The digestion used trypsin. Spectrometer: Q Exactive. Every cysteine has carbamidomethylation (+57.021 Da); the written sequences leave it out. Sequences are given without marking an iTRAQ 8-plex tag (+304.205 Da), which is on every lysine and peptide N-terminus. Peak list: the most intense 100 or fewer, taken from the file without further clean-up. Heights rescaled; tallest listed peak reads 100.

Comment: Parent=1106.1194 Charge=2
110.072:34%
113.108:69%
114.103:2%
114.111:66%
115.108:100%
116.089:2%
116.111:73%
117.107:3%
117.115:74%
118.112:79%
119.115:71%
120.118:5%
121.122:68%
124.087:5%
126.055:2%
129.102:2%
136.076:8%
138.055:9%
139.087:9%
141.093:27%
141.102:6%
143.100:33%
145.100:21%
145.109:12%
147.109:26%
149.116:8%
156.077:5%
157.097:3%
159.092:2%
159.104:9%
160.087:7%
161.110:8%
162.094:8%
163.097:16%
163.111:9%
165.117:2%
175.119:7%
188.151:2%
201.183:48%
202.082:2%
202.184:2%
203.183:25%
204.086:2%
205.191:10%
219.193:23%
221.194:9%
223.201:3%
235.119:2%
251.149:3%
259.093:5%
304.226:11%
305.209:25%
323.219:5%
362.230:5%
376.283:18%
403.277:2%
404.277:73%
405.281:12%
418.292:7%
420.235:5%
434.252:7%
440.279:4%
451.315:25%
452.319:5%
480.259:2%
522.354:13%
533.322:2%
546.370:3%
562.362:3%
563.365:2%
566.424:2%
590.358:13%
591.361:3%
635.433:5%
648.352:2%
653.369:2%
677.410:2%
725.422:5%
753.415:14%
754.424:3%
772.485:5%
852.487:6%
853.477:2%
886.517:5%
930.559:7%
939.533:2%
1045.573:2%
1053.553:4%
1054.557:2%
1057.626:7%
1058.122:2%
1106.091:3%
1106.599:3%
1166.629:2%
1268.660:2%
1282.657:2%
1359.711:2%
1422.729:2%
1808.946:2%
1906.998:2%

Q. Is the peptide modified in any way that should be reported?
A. No.

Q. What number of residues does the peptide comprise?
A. It has 14 residues.

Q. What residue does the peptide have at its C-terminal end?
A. Lysine, symbol K.

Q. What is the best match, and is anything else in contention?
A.
- VWYVSNIDGTHIAK (confident, 99%)

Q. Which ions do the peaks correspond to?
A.
- 451.315: y1 +K
- 522.354: y2 +A
- 635.433: y3 +I
- 772.485: y4 +H
- 930.559: y6 +GT
- 1045.573: y7 +D
- 404.277: b1 +V
- 590.358: b2 +W
- 753.415: b3 +Y
- 852.487: b4 +V
- 939.533: b5 +S
- 1053.553: b6 +N
- 1166.629: b7 +I
- 1422.729: b10-17
- 376.283: a1
- 562.362: a2
- 725.422: a3
- 110.072: Imm-H
- 136.076: Imm-Y
- 159.092: Imm-W
- 305.209: whole tag
- 113.108: reporter ion
- 114.103: reporter ion
- 114.111: reporter ion
- 115.108: reporter ion
- 116.111: reporter ion
- 117.107: reporter ion
- 117.115: reporter ion
- 118.112: reporter ion
- 119.115: reporter ion
- 120.118: reporter ion
- 121.122: reporter ion
- 405.281: b1 iso1
- 452.319: y1 iso1
- 563.365: a2 iso1
- 591.361: b2 iso1
- 754.424: b3 iso1
- 1054.557: b6 iso1

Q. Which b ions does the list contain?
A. b1, b2, b3, b4, b5, b6 and b7.